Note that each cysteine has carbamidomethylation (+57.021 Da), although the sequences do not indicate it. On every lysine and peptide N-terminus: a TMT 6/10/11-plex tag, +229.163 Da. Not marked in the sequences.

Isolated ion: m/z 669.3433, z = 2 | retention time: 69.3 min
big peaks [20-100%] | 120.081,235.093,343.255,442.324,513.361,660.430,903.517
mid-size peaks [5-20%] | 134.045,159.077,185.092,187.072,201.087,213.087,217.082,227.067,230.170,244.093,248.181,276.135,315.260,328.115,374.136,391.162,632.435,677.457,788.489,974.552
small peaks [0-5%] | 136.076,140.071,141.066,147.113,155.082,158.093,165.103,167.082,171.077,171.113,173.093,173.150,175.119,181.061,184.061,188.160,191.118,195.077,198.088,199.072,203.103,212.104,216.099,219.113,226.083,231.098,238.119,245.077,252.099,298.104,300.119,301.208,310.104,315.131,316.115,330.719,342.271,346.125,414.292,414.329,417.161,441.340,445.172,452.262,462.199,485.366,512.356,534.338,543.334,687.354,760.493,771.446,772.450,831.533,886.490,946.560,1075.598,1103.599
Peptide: IVAFQDAETD
Estimated confidence: 99%
Modifications: only the fixed ones; Calculated monoisotopic mass: 1336.6714 Da; Intensity explained: 83%; Bond coverage: 9 of 9; Protein match: Acetyl-CoA acetyltransferase 1, isoform A (Acat1, Q9W3N9); Location: 295-304; Taxon: Drosophila melanogaster; Peptide ends: one end was not made by the enzyme
Ions assigned: 513.361 (b3), 120.081 (immonium F), 660.430 (b4), 903.517 (b6), 442.324 (b2), 343.255 (b1), 235.093 (y2), 230.170 (whole tag), 134.045 (y1), 315.260 (a1), 244.093 (int. QD), 217.082 (y2-H2O), 632.435 (a4), 788.489 (b5), 213.087 (int. ET-H2O), 159.077 (int. DA-CO), 391.162 (int. FQD), 187.072 (int. DA), 201.087 (int. AE), 974.552 (b7), 276.135 (int. FQ), 886.490 (b6-NH3), 414.329 (a2), 485.366 (a3), 316.115 (int. DAE), 346.125 (y3-H2O), 760.493 (a5), 173.093 (int. AE-CO), 203.103 (int. ET-CO), 171.113 (int. VA), 191.118 (int. AF-CO), 231.098 (int. ET), 946.560 (a7), 1103.599 (b8), 315.131 (int. QDA), 1075.598 (a8), 219.113 (int. AF), 417.161 (y4-H2O), 216.099 (int. QD-CO), 298.104 (int. DAE-H2O), 462.199 (int. AFQD)

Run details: Organism of origin: Drosophila melanogaster. The proteins underwent trypsin digestion. The data were collected using HCD fragmentation.